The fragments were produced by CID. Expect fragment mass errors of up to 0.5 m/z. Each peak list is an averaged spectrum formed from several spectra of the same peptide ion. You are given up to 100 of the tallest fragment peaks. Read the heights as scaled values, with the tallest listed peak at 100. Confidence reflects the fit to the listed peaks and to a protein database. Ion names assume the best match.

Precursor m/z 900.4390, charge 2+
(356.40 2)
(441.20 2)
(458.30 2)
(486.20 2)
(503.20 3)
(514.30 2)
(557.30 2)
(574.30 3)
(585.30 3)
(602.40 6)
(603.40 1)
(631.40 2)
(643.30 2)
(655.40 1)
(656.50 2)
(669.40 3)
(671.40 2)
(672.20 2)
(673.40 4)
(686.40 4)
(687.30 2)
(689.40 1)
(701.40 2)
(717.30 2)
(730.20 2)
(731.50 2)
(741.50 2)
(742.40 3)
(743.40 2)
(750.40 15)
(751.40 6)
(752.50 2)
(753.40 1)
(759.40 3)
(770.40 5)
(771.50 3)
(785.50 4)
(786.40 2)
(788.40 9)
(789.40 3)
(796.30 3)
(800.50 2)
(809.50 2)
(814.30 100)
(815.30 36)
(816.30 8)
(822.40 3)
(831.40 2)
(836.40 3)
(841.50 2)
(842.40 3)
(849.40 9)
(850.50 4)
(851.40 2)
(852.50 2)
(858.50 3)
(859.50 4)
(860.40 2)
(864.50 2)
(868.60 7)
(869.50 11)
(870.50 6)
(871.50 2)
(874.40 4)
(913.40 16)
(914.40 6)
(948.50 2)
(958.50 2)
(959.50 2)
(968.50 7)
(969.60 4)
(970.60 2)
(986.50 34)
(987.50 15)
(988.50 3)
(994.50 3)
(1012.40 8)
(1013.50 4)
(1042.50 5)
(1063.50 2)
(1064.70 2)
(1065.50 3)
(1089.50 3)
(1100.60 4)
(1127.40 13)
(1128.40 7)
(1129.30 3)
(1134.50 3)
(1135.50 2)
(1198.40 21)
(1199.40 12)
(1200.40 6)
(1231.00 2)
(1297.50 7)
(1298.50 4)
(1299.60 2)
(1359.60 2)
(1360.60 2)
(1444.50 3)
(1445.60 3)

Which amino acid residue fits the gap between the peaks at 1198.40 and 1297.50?
The residue matching the gap of 99.10 is valine (V), residue mass 99.07.

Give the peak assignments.
| m/z | ion |
|---|---|
| 441.20 | y3 |
| 717.30 | y5 |
| 814.30 | y6 |
| 913.40 | y7 |
| 1012.40 | y8 |
| 1127.40 | y9 |
| 1198.40 | y10 |
| 1297.50 | y11 |
| 822.40 | y14^2+ |
| 503.20 | b5 |
| 602.40 | b6 |
| 673.40 | b7 |
| 788.40 | b8 |
| 986.50 | b10 |
| 796.30 | y6-H2O |
| 994.50 | y8-H2O |
| 585.30 | b6-NH3 |
| 770.40 | b8-H2O |
| 869.50 | b9-H2O |
| 968.50 | b10-H2O |
| 1065.50 | b11-H2O |
| 574.30 | a6 |
| 603.40 | b6 13C |
| 771.50 | b8-H2O 13C |
| 789.40 | b8 13C |
| 815.30 | y6 13C |
| 914.40 | y7 13C |
| 987.50 | b10 13C |
| 1013.50 | y8 13C |
| 1128.40 | y9 13C |
| 1199.40 | y10 13C |
| 1298.50 | y11 13C |

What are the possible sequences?
VGAQFVADVVPFEM[Oxidation]M[Oxidation]K - 0.99

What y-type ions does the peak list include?
y3, y5, y6, y7, y8, y9, y10, y11 and y14.

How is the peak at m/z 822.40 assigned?
The ion y14^2+ gives the peak at m/z 822.40; it corresponds to the last 14 residues (AQFVADVVPFEMMK), charge 2+.

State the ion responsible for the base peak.
m/z 814.30 represents y6, namely the last 6 residues (PFEMMK), charge 1+.